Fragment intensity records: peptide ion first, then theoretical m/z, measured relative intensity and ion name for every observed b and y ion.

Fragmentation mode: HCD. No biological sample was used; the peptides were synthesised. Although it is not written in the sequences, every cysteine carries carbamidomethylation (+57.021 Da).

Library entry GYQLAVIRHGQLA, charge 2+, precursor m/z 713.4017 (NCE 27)
peak_mz 203.139; height 8; annotation y2
peak_mz 221.092; height 21; annotation b2
peak_mz 331.198; height 3; annotation y3
peak_mz 349.151; height 77; annotation b3
peak_mz 462.235; height 26; annotation b4
peak_mz 482.788; height 5; annotation y9++
peak_mz 525.278; height 26; annotation y5
peak_mz 533.272; height 29; annotation b5
peak_mz 539.330; height 18; annotation y10++
peak_mz 548.307; height 4; annotation b10++
peak_mz 603.359; height 50; annotation y11++
peak_mz 612.336; height 93; annotation b11++
peak_mz 632.340; height 25; annotation b6
peak_mz 668.878; height 79; annotation b12++
peak_mz 681.379; height 56; annotation y6
peak_mz 684.891; height 7; annotation y12++
peak_mz 745.424; height 8; annotation b7
peak_mz 794.463; height 67; annotation y7
peak_mz 893.532; height 69; annotation y8
peak_mz 901.525; height 23; annotation b8
peak_mz 964.569; height 100; annotation y9
peak_mz 1038.584; height 17; annotation b9
peak_mz 1077.653; height 58; annotation y10
peak_mz 1095.606; height 8; annotation b10
peak_mz 1205.711; height 7; annotation y11

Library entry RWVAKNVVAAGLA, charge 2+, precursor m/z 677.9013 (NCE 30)
peak_mz 203.139; height 29; annotation y2
peak_mz 260.160; height 12; annotation y3
peak_mz 331.198; height 12; annotation y4
peak_mz 378.219; height 7; annotation b6++
peak_mz 402.235; height 14; annotation y5
peak_mz 427.753; height 17; annotation b7++
peak_mz 477.288; height 14; annotation b8++
peak_mz 501.303; height 5; annotation y6
peak_mz 512.806; height 36; annotation b9++
peak_mz 513.293; height 100; annotation b4
peak_mz 548.325; height 67; annotation b10++
peak_mz 576.835; height 52; annotation b11++
peak_mz 633.378; height 48; annotation b12++
peak_mz 641.388; height 21; annotation b5
peak_mz 755.431; height 14; annotation b6
peak_mz 854.500; height 31; annotation b7
peak_mz 953.568; height 57; annotation b8
peak_mz 1024.605; height 40; annotation b9
peak_mz 1095.642; height 21; annotation b10
peak_mz 1152.664; height 31; annotation b11

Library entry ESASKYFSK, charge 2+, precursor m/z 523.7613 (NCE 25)
peak_mz 147.113; height 38; annotation y1
peak_mz 217.082; height 24; annotation b2
peak_mz 234.145; height 41; annotation y2
peak_mz 288.119; height 7; annotation b3
peak_mz 336.689; height 2; annotation y5++
peak_mz 375.151; height 5; annotation b4
peak_mz 380.205; height 12; annotation y6++
peak_mz 381.213; height 19; annotation y3
peak_mz 415.724; height 51; annotation y7++
peak_mz 459.240; height 100; annotation y8++
peak_mz 503.246; height 4; annotation b5
peak_mz 544.277; height 36; annotation y4
peak_mz 666.309; height 4; annotation b6
peak_mz 672.372; height 16; annotation y5
peak_mz 759.404; height 32; annotation y6
peak_mz 813.378; height 7; annotation b7
peak_mz 830.441; height 33; annotation y7
peak_mz 900.410; height 11; annotation b8
peak_mz 917.473; height 7; annotation y8

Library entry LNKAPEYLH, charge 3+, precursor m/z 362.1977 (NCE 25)
peak_mz 156.077; height 94; annotation y1
peak_mz 228.134; height 11; annotation b2
peak_mz 269.161; height 28; annotation y2
peak_mz 327.184; height 2; annotation b6++
peak_mz 329.663; height 29; annotation y5++
peak_mz 356.229; height 3; annotation b3
peak_mz 427.266; height 13; annotation b4
peak_mz 429.229; height 25; annotation y7++
peak_mz 432.224; height 27; annotation y3
peak_mz 486.251; height 52; annotation y8++
peak_mz 561.267; height 14; annotation y4
peak_mz 658.320; height 100; annotation y5
peak_mz 729.357; height 58; annotation y6
peak_mz 816.425; height 9; annotation b7

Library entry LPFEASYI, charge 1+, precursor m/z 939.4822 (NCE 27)
peak_mz 211.144; height 35; annotation b2
peak_mz 295.165; height 12; annotation y2
peak_mz 358.213; height 34; annotation b3
peak_mz 382.197; height 5; annotation y3
peak_mz 453.234; height 4; annotation y4
peak_mz 487.255; height 100; annotation b4
peak_mz 558.292; height 97; annotation b5
peak_mz 582.277; height 11; annotation y5
peak_mz 645.324; height 65; annotation b6
peak_mz 808.388; height 55; annotation b7
peak_mz 826.398; height 47; annotation y7

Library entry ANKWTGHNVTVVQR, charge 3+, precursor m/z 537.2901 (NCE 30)
peak_mz 175.119; height 12; annotation y1
peak_mz 186.087; height 10; annotation b2
peak_mz 303.178; height 6; annotation y2
peak_mz 314.182; height 3; annotation b3
peak_mz 398.198; height 13; annotation b7++
peak_mz 402.246; height 19; annotation y3
peak_mz 455.220; height 34; annotation b8++
peak_mz 476.770; height 12; annotation y8++
peak_mz 500.262; height 5; annotation b4
peak_mz 501.314; height 28; annotation y4
peak_mz 504.754; height 7; annotation b9++
peak_mz 505.281; height 15; annotation y9++
peak_mz 555.278; height 3; annotation b10++
peak_mz 555.804; height 21; annotation y10++
peak_mz 601.309; height 1; annotation b5
peak_mz 602.362; height 100; annotation y5
peak_mz 648.844; height 45; annotation y11++
peak_mz 658.331; height 7; annotation b6
peak_mz 701.430; height 30; annotation y6
peak_mz 712.891; height 22; annotation y12++
peak_mz 795.390; height 4; annotation b7
peak_mz 815.473; height 28; annotation y7
peak_mz 952.532; height 1; annotation y8
peak_mz 1009.554; height 4; annotation y9
peak_mz 1110.601; height 4; annotation y10

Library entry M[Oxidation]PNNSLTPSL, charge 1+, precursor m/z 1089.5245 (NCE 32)
peak_mz 219.134; height 10; annotation y2
peak_mz 245.095; height 35; annotation b2
peak_mz 316.187; height 100; annotation y3
peak_mz 359.138; height 29; annotation b3
peak_mz 417.234; height 54; annotation y4
peak_mz 473.181; height 55; annotation b4
peak_mz 560.213; height 72; annotation b5
peak_mz 673.297; height 50; annotation b6
peak_mz 774.345; height 75; annotation b7
peak_mz 942.489; height 5; annotation y9

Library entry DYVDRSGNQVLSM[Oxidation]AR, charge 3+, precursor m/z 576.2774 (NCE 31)
peak_mz 175.119; height 13; annotation y1
peak_mz 246.156; height 2; annotation y2
peak_mz 279.098; height 40; annotation b2
peak_mz 297.157; height 8; annotation y5++
peak_mz 346.692; height 1; annotation y6++
peak_mz 378.166; height 6; annotation b3
peak_mz 393.191; height 5; annotation y3
peak_mz 454.199; height 3; annotation b8++
peak_mz 480.223; height 51; annotation y4
peak_mz 518.228; height 22; annotation b9++
peak_mz 567.762; height 10; annotation b10++
peak_mz 593.308; height 100; annotation y5
peak_mz 617.820; height 8; annotation y11++
peak_mz 649.294; height 5; annotation b5
peak_mz 667.820; height 1; annotation b12++
peak_mz 675.333; height 37; annotation y12++
peak_mz 692.376; height 27; annotation y6
peak_mz 724.867; height 81; annotation y13++
peak_mz 736.326; height 3; annotation b6
peak_mz 793.348; height 5; annotation b7
peak_mz 806.399; height 2; annotation y14++
peak_mz 820.435; height 1; annotation y7
peak_mz 907.390; height 17; annotation b8
peak_mz 1035.449; height 36; annotation b9
peak_mz 1134.517; height 9; annotation b10

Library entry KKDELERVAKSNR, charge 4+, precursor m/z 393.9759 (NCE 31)
peak_mz 129.102; height 91; annotation b2++
peak_mz 175.119; height 45; annotation y1
peak_mz 188.601; height 5; annotation y3++
peak_mz 288.167; height 4; annotation y5++
peak_mz 289.162; height 17; annotation y2
peak_mz 358.212; height 9; annotation y9+++
peak_mz 376.194; height 64; annotation y3
peak_mz 401.226; height 8; annotation y10+++
peak_mz 415.751; height 16; annotation y7++
peak_mz 439.569; height 34; annotation y11+++
peak_mz 450.251; height 4; annotation b7++
peak_mz 466.928; height 10; annotation b12+++
peak_mz 480.273; height 43; annotation y8++
peak_mz 482.267; height 90; annotation y12+++
peak_mz 504.289; height 10; annotation y4
peak_mz 535.304; height 12; annotation b9++
peak_mz 536.815; height 46; annotation y9++
peak_mz 575.326; height 7; annotation y5
peak_mz 601.336; height 32; annotation y10++
peak_mz 658.849; height 100; annotation y11++
peak_mz 674.394; height 4; annotation y6

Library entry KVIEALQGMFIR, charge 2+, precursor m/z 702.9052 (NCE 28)
peak_mz 175.119; height 22; annotation y1
peak_mz 228.171; height 22; annotation b2
peak_mz 341.255; height 22; annotation b3
peak_mz 470.297; height 11; annotation b4
peak_mz 541.334; height 11; annotation b5
peak_mz 623.333; height 44; annotation y5
peak_mz 654.419; height 22; annotation b6
peak_mz 751.392; height 44; annotation y6
peak_mz 782.477; height 11; annotation b7
peak_mz 864.476; height 44; annotation y7
peak_mz 935.513; height 56; annotation y8
peak_mz 1064.556; height 56; annotation y9
peak_mz 1177.640; height 100; annotation y10
peak_mz 1276.708; height 22; annotation y11

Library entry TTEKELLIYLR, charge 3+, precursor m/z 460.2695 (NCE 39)
peak_mz 175.119; height 51; annotation y1
peak_mz 203.103; height 12; annotation b2
peak_mz 288.203; height 27; annotation y2
peak_mz 332.145; height 3; annotation b3
peak_mz 451.266; height 100; annotation y3
peak_mz 460.240; height 7; annotation b4
peak_mz 564.350; height 70; annotation y4
peak_mz 589.283; height 19; annotation b5
peak_mz 677.434; height 16; annotation y5
peak_mz 702.367; height 12; annotation b6
peak_mz 790.519; height 9; annotation y6
peak_mz 815.451; height 3; annotation b7
peak_mz 919.561; height 9; annotation y7
peak_mz 1047.656; height 2; annotation y8

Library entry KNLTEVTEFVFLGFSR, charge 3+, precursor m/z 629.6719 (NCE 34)
peak_mz 175.119; height 10; annotation y1
peak_mz 243.145; height 1; annotation b2
peak_mz 262.151; height 4; annotation y2
peak_mz 356.229; height 2; annotation b3
peak_mz 393.721; height 2; annotation b7++
peak_mz 409.219; height 11; annotation y3
peak_mz 457.277; height 2; annotation b4
peak_mz 458.243; height 2; annotation b8++
peak_mz 466.241; height 100; annotation y4
peak_mz 531.777; height 2; annotation b9++
peak_mz 579.325; height 48; annotation y5
peak_mz 581.311; height 2; annotation b10++
peak_mz 586.320; height 11; annotation b5
peak_mz 685.388; height 13; annotation b6
peak_mz 726.393; height 80; annotation y6
peak_mz 786.436; height 6; annotation b7
peak_mz 825.462; height 21; annotation y7
peak_mz 915.478; height 35; annotation b8
peak_mz 972.530; height 11; annotation y8
peak_mz 1062.547; height 25; annotation b9
peak_mz 1101.573; height 2; annotation y9
peak_mz 1161.615; height 12; annotation b10
peak_mz 1308.683; height 3; annotation b11

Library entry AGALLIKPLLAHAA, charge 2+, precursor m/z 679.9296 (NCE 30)
peak_mz 129.066; height 5; annotation b2
peak_mz 200.103; height 36; annotation b3
peak_mz 298.151; height 49; annotation y3
peak_mz 313.187; height 80; annotation b4
peak_mz 369.188; height 17; annotation y4
peak_mz 426.271; height 100; annotation b5
peak_mz 482.272; height 7; annotation y5
peak_mz 523.840; height 13; annotation y10++
peak_mz 539.355; height 35; annotation b6
peak_mz 580.382; height 14; annotation y11++
peak_mz 599.887; height 75; annotation b12++
peak_mz 615.900; height 13; annotation y12++
peak_mz 635.406; height 58; annotation b13++
peak_mz 644.411; height 10; annotation y13++
peak_mz 692.409; height 63; annotation y7
peak_mz 820.504; height 64; annotation y8
peak_mz 933.588; height 57; annotation y9
peak_mz 990.671; height 12; annotation b10
peak_mz 1046.672; height 29; annotation y10
peak_mz 1061.708; height 83; annotation b11